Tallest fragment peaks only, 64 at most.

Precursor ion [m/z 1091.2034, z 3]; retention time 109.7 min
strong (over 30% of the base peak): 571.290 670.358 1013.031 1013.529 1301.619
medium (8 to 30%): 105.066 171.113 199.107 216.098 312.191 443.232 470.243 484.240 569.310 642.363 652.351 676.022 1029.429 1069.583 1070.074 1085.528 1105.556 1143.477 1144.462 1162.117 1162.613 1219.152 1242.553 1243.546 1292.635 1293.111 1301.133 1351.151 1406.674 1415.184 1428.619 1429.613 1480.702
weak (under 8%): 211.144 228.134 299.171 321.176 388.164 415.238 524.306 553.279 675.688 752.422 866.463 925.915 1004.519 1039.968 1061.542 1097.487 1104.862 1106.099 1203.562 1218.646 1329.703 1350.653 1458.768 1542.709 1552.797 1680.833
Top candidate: TPLMQVPVLVDLN[+0.9840]GNHLWVN[+0.9840]C[+57.0215]EQQYSSK 80% or TPLMQVPVLVDLN[+0.9840]GN[+0.9840]HLWVNC[+57.0215]EQQYSSK 10%
Matched peaks for the first candidate:
1301.619: y22^2+
670.358: b6
571.290: b5
312.191: b3
1351.151: y23^2+
1293.111: y22-NH3^2+
443.232: b4
199.107: b2
1144.462: y9
642.363: a6
1429.613: y11
652.351: b6-H2O
171.113: a2
1480.702: y25^2+
1292.635: y22-H2O^2+
1415.184: y24^2+
470.243: int. PLMQ
1406.674: y24-NH3^2+
1085.528: precursor-NH3^3+
1243.546: y10
1029.429: y8
484.240: y4
569.310: int. PLMQV
321.176: y3
553.279: b5-H2O
925.915: y15^2+
1097.487: y18^2+
415.238: a4
524.306: int. PVLVD
1542.709: y12
1203.562: y20^2+
211.144: int. PL
1039.968: y17^2+
228.134: int. QV

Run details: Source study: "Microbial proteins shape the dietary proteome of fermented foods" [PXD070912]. Experimental condition: material: tempeh; extract: SDS lysate, S-Trap tryptic peptides. The sample was digested using trypsin. MS instrument: Orbitrap Exploris 480 | fragmentation: HCD.